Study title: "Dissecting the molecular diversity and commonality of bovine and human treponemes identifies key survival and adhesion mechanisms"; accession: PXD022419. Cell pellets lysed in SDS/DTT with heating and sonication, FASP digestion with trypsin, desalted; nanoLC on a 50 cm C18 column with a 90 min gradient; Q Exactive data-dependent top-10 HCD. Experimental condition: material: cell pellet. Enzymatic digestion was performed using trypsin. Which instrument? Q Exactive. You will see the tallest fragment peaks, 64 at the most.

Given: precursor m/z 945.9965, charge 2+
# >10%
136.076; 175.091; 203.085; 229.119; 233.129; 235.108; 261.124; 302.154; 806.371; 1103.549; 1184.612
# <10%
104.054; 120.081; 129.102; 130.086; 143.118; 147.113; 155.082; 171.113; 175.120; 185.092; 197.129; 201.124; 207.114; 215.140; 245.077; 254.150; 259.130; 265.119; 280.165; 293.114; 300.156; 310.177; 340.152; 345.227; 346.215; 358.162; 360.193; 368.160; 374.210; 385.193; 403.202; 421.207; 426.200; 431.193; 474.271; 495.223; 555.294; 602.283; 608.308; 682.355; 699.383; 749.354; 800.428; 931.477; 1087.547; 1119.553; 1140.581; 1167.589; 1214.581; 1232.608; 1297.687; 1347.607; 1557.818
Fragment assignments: 175.12 -> y_1, 345.23 -> y_3, 474.27 -> y_4, 699.38 -> y_6, 800.43 -> y_7, 931.48 -> y_8, 1087.55 -> y_10, 1184.61 -> y_11, 1297.69 -> y_12, 1557.82 -> y_14, 235.11 -> b_2, 682.36 -> y_6-NH3, 1167.59 -> y_11-NH3, 207.11 -> a_2, 254.15 -> int PGV, 300.16 -> int EAV, 360.19 -> int VPY, 374.21 -> int PYI, 385.19 -> int PGVM, 426.20 -> int PQEA, 104.05 -> M immonium, 136.08 -> Y immonium
Assignment: YAVPYIPGVMTPQEAVR (prob. 99%)
Modifications: none; Chemical formula: C87H135N21O24S; Calculated mass: 1889.9710 Da; Precursor mass error: +4.0 ppm; Bonds covered: 11 of 16; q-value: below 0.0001; Source protein: 2-dehydro-3-deoxyphosphogluconate aldolase/4-hydroxy-2-oxoglutarate aldolase (HMPREF9195_00172, A0AA87NU34); Protein positions: 106-122; Residues whose order the peaks leave open: Y1-A2, P4-Y5, G8-V9, P12-Q13, A15-V16